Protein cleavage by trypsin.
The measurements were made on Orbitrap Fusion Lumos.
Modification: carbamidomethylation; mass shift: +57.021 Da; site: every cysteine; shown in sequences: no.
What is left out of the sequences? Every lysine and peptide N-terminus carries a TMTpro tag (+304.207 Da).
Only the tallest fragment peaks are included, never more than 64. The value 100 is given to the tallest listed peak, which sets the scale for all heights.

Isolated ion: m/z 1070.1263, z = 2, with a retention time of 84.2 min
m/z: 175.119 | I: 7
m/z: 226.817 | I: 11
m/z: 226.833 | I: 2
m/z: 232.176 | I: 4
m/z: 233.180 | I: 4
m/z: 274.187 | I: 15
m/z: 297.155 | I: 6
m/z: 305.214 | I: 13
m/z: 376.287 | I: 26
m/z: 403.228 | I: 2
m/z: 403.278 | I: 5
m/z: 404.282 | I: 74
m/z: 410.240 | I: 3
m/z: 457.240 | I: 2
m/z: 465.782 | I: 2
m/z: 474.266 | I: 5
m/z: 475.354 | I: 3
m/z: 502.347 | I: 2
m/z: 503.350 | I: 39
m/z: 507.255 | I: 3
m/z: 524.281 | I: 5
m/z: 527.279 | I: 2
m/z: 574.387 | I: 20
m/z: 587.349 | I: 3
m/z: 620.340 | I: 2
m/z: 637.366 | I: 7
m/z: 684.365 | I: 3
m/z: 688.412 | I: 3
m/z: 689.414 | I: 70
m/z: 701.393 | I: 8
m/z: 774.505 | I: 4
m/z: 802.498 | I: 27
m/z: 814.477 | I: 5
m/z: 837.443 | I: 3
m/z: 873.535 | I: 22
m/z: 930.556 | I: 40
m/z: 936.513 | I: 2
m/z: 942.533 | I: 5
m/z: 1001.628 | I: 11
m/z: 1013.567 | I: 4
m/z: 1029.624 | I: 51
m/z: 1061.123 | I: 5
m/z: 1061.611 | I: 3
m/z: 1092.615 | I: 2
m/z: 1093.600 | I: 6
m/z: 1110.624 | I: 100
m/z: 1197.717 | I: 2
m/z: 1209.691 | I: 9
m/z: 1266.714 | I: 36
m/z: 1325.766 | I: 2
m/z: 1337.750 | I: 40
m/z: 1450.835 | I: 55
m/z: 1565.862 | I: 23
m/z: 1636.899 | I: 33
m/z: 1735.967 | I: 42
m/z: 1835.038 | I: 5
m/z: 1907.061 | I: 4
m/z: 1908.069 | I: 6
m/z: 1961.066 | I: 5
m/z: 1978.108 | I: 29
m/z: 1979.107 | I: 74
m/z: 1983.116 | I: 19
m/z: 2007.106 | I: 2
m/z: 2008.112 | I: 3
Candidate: VVADIAGVPAQINIAEVR - firm, 99%
PTMs: only the fixed ones
Share of listed intensity explained: 81%
Bonds covered: 17 of 17
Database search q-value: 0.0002
Precursor neutral mass: 2138.238 Da
Order taken from the database: none
Peak identities: y1 = 175.119 | y2 = 274.187 | int PAQ = 297.155 | intact tag = 305.214 | a1 = 376.287 | y3 = 403.228 | b1 = 404.282 | int PAQI = 410.240 | y4-NH3 = 457.240 | y4 = 474.266 | a2 = 475.354 | b2 = 503.350 | int PAQIN = 524.281 | b3 = 574.387 | y5 = 587.349 | int PAQINI = 637.366 | y6-NH3 = 684.365 | b4 = 689.414 | y6 = 701.393 | a5 = 774.505 | b5 = 802.498 | y7 = 814.477 | b6 = 873.535 | b7 = 930.556 | y8 = 942.533 | a8 = 1001.628 | y9 = 1013.567 | b8 = 1029.624 | precursor-H2O²⁺ = 1061.123 | precursor-NH3²⁺ = 1061.611 | y10-H2O = 1092.615 | y10-NH3 = 1093.600 | y10 = 1110.624 | b10 = 1197.717 | y11 = 1209.691 | y12 = 1266.714 | b11 = 1325.766 | y13 = 1337.750 | y14 = 1450.835 | y15 = 1565.862 | y16 = 1636.899 | y17 = 1735.967